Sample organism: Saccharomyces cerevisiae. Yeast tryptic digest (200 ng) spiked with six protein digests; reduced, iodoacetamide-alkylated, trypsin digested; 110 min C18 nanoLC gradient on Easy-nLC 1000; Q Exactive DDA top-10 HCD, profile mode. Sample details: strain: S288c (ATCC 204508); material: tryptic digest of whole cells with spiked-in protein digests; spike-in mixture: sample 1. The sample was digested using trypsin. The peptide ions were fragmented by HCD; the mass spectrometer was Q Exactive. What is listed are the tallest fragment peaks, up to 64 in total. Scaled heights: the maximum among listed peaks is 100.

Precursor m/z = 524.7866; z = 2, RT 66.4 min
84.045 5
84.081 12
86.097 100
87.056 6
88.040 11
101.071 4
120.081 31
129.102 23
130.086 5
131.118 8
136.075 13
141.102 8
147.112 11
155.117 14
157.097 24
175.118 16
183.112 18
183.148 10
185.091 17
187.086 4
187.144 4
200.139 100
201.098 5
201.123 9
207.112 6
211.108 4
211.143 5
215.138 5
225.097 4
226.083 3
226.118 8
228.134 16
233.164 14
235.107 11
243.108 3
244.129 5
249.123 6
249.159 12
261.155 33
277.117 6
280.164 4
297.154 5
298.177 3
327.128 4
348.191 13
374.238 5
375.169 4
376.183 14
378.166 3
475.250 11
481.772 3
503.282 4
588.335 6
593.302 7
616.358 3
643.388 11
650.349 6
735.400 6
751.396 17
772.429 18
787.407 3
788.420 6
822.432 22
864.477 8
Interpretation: SPLTFELNK, probability 0.99
Modified residues: none
Elemental formula: C48H77N11O15
Monoisotopic mass: 1047.5601 Da
Precursor mass error: -1.3 ppm
Bonds covered: 7 of 8
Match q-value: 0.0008
From protein: Protein ERP3 (ERP3, Q12403)
Location: 22-30
Species: Saccharomyces cerevisiae
Measured neutral mass: 1047.559 Da
Peptide ends: one end was not made by the enzyme
Order taken from the database: S1-P2
Peak assignments: {"147.112": "y1", "261.155": "y2", "374.238": "y3", "503.282": "y4", "650.349": "y5", "751.396": "y6", "864.477": "y7", "185.091": "b2", "298.177": "b3", "788.420": "b7", "129.102": "y1-H2O", "130.086": "y1-NH3", "244.129": "y2-NH3", "280.164": "b3-H2O", "157.097": "a2", "378.166": "internal-TFE", "84.045": "immonium E-H2O", "84.081": "immonium K-NH3", "86.097": "immonium L/I", "87.056": "immonium N", "120.081": "immonium F"}